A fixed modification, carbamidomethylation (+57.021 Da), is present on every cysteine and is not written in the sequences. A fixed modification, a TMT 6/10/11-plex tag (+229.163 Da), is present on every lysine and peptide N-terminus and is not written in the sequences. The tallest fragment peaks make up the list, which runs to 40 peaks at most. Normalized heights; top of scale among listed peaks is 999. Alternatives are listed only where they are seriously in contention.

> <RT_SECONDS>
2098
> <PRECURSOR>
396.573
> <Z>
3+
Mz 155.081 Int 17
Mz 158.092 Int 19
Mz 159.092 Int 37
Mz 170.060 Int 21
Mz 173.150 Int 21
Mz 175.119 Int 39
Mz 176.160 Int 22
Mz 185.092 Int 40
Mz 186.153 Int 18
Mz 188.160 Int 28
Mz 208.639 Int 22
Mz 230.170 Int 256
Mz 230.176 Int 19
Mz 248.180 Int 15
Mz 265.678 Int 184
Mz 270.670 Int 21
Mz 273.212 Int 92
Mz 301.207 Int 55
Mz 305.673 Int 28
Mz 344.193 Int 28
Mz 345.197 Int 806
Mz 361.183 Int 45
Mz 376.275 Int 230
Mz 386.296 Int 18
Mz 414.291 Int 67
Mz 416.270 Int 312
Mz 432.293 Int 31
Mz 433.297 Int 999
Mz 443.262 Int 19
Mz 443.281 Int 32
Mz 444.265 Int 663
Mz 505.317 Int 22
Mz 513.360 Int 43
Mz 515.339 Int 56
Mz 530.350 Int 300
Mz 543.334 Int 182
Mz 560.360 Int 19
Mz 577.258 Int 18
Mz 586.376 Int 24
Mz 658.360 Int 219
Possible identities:
1. DVVDPGK [0.99]
Modifications: only the fixed ones; Formula: C47[13C]8H92N10[15N]2O16; Calculated mass: 1186.6963 Da; Bond coverage: 6 of 6; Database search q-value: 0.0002; Organism: Homo sapiens
Explained peaks:
| m/z | ion |
|---|---|
| 433.297 | y2 |
| 345.197 | b1 |
| 444.265 | b2 |
| 416.270 | a2 |
| 530.350 | y3 |
| 230.170 | intact tag |
| 376.275 | y1 |
| 658.360 | b4 |
| 265.678 | y3++ |
| 543.334 | b3 |
| 515.339 | a3 |
| 208.639 | y2-NH3++ |
| 155.081 | int PG |

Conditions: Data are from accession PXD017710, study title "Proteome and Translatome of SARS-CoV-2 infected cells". The analysed material came from Homo sapiens. Sample conditions: run type: fraction series; material: cells; fraction: 2. The sample was digested using trypsin. Spectra from Q Exactive HF, fragmentation method HCD.